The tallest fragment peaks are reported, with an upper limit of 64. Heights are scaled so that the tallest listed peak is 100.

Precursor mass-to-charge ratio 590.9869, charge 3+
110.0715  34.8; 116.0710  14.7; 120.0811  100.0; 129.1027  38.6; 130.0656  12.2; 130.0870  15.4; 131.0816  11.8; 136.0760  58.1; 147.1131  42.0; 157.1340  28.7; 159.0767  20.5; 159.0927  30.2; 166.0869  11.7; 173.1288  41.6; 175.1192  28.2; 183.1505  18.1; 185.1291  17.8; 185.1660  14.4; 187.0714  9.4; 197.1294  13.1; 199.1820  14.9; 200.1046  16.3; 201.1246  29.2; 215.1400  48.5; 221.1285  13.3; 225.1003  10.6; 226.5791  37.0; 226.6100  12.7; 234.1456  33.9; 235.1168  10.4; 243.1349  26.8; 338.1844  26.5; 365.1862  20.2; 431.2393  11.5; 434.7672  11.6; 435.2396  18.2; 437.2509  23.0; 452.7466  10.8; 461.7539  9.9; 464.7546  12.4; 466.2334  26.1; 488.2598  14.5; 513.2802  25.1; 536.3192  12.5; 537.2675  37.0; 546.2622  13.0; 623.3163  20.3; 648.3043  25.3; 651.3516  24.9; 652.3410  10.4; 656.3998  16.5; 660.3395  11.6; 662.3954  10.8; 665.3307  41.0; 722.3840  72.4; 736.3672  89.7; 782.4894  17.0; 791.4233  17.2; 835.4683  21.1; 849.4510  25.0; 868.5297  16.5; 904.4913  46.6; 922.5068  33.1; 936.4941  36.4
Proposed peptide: LSHVVDALSLAQATMSK
Certainty: very high, 99%
Formula: C76H131N21O25S; Backbone bonds with an ion: 15 of 16; Stretches of unproven order: L1-S2
Annotated peaks: 736.3672 is y_7 | 722.3840 is b_7 | 904.4913 is b_9-H2O | 147.1131 is y_1 | 173.1288 is a_2 | 665.3307 is y_6 | 129.1027 is y_1-H2O | 537.2675 is y_5 | 110.0715 is H immonium | 234.1456 is y_2 | 922.5068 is b_9 | 201.1246 is b_2 | 157.1340 is int AL-CO | 338.1844 is b_3 | 466.2334 is y_4 | 648.3043 is y_6-NH3 | 849.4510 is y_8 | 651.3516 is b_6 | 437.2509 is b_4 | 835.4683 is b_8 | 159.0767 is int DA-CO | 365.1862 is y_3 | 185.1291 is int AL | 200.1046 is int AQ | 130.0870 is y_1-NH3 | 536.3192 is b_5 | 452.7466 is b_9-H2O++ | 225.1003 is int SH | 461.7539 is b_9++ | 187.0714 is int DA

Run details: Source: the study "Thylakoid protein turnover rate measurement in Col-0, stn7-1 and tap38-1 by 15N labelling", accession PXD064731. This sample is of Arabidopsis thaliana origin. The study asks how state transitions affect thylakoid protein turnover in Arabidopsis. In vivo 15N labelling was used to measure turnover rates in wild type Col-0 and in stn7-1 and tap38-1 knockout mutants, which are locked in State I and State II respectively. Only two wild-type runs, at labelling time points T0 and T1, are present here. Sample conditions: strain: Col-0; genotype: wild type; treatment: 15N metabolic labelling. Proteins were proteolysed with trypsin. Instrument: Orbitrap Exploris 240; fragmentation: HCD.